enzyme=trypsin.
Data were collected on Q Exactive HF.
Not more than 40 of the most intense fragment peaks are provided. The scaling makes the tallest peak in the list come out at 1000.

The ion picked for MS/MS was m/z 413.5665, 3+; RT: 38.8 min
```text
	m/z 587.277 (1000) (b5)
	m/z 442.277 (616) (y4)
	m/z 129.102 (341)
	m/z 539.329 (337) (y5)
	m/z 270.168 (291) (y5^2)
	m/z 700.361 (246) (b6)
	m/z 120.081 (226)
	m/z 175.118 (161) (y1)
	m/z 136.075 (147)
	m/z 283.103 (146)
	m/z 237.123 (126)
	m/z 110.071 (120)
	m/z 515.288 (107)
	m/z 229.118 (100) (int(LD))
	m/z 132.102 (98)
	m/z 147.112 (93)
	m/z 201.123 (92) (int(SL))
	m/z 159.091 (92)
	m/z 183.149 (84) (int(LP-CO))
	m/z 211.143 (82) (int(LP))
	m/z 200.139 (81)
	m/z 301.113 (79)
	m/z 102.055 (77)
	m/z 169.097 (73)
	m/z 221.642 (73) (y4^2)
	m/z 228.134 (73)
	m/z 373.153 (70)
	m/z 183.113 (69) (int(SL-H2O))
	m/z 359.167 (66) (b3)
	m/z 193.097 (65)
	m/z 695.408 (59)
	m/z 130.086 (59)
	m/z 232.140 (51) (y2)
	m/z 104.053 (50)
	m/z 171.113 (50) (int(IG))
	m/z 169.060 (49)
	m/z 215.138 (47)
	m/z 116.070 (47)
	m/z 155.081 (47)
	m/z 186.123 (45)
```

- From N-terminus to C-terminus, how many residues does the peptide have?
  11 amino acid residues.

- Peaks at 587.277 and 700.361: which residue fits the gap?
  The residue mass of leucine or isoleucine (L/I) is 113.084, which matches the gap of 113.084.

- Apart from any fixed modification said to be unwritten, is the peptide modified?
  Negative.

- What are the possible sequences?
  * RDSLDLPPIGR | high